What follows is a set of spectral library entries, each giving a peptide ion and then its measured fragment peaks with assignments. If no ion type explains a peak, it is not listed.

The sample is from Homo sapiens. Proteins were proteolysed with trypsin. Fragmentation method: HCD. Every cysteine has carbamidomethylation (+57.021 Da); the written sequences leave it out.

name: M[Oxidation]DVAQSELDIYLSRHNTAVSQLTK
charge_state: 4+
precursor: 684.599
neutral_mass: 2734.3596
x: [102.055,136.076,147.113,187.108,199.072,200.103,201.125,217.083,229.119,248.163,263.069,334.146,362.136,433.176,576.345,675.411,727.908,728.411,809.439,865.986,923.496,980.034,1088.079]
ab: [150,329,189,128,105,157,141,75,102,122,385,111,291,74,132,72,361,387,999,267,579,236,257]
ann: ["Imm-E","Imm-Y","y1","internal-VS","b2-CH4SO","internal-AQ","internal-LS","internal-SE","internal-LD","y2","b2","a3","b3","b4","y5","y6","y13^2+","y13^2+ iso1","y14^2+","y15^2+","y16^2+","y17^2+","y19^2+"]
Chance of being right: 99%

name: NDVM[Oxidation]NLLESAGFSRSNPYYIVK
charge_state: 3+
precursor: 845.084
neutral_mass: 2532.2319
x: [129.102,130.086,147.113,202.083,230.077,246.183,329.145,375.172,459.161,476.187,522.339,526.227,573.198,715.886,751.401,794.902,859.430,915.974,1029.532,1103.052]
ab: [298,123,213,222,999,180,404,150,97,175,98,69,94,71,121,286,564,976,613,546]
ann: ["y1-H2O","y1-NH3","y1","a2","b2","y2","b3","internal-M[Oxidation]NL","b4-NH3","b4","y4","b5-CH4SO","b5-NH3","y12^2+","y13^2+","y14^2+","y15^2+","y16^2+","y18^2+","y19^2+"]
Chance of being right: 99%

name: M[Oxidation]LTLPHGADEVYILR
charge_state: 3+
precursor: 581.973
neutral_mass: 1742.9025
x: [136.075,175.119,187.071,197.128,207.123,233.131,235.118,261.126,288.201,344.163,346.182,401.284,560.641,564.350,576.302,586.804,626.325,635.330,663.415,691.874,733.390,742.396,798.936,799.441,907.482,978.519,1035.543,1172.602,1269.655]
ab: [143,246,63,160,62,959,191,321,108,432,742,148,999,500,113,368,351,809,197,101,95,286,102,136,201,120,583,111,122]
ann: ["Imm-Y","y1","internal-AD","b2-CH4SO","internal-PH-CO","a2","internal-PH","b2","y2","b3-H2O","b6-H2O^2+","y3","p-CH4SO^3+","y4","p-NH3^3+","y10^2+","y11-H2O^2+","y11^2+","y5","y12^2+","y13-H2O^2+","y13^2+","y14^2+","y14^2+ iso1","y7","y8","y9","y10","y11"]
Chance of being right: 99%